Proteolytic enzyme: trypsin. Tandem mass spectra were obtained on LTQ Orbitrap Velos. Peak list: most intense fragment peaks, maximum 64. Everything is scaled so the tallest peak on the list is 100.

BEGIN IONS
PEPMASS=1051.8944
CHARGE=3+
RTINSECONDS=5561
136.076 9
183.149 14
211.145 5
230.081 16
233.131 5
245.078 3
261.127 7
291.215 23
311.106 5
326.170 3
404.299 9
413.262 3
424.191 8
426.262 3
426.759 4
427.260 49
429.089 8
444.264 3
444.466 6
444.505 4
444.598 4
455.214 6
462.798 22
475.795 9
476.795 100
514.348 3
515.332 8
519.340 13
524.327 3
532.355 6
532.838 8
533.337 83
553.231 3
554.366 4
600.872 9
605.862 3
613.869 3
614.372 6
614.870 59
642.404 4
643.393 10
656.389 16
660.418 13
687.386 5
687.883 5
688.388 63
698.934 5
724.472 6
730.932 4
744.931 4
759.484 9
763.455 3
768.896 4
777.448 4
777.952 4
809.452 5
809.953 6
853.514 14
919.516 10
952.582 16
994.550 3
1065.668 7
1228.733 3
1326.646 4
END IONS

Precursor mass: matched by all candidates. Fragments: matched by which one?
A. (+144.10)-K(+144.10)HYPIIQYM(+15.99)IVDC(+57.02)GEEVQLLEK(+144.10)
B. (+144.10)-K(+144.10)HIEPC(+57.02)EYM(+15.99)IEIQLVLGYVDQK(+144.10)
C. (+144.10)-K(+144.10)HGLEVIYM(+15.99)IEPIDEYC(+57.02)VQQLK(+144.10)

(+144.10)-K(+144.10)HGLEVIYM(+15.99)IEPIDEYC(+57.02)VQQLK(+144.10), labeled C.

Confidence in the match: 0.99
Identified fragments: [(136.076, "Y immonium"), (183.149, "internal-PI-CO"), (211.145, "internal-PI"), (233.131, "internal-M(+15.99)I-CO"), (245.078, "internal-DE"), (261.127, "internal-M(+15.99)I"), (291.215, "y1"), (311.106, "internal-YM(+15.99)"), (326.170, "internal-PID"), (404.299, "y2"), (424.191, "internal-IYM(+15.99)"), (427.260, "b5++"), (455.214, "internal-EPID"), (476.795, "b6++"), (514.348, "y3-H2O"), (515.332, "y3-NH3"), (524.327, "b7-H2O++"), (532.355, "y3"), (533.337, "b7++"), (553.231, "internal-YM(+15.99)IE"), (554.366, "b2"), (605.862, "b8-H2O++"), (614.870, "b8++"), (642.404, "y4-H2O"), (643.393, "y4-NH3"), (660.418, "y4"), (688.388, "b9++"), (724.472, "b4"), (744.931, "b10++"), (759.484, "y5"), (768.896, "y11++"), (809.452, "b11++"), (809.953, "b11++ 13C"), (853.514, "b5"), (919.516, "y6"), (952.582, "b6"), (1065.668, "b7"), (1228.733, "b8"), (1326.646, "y9")]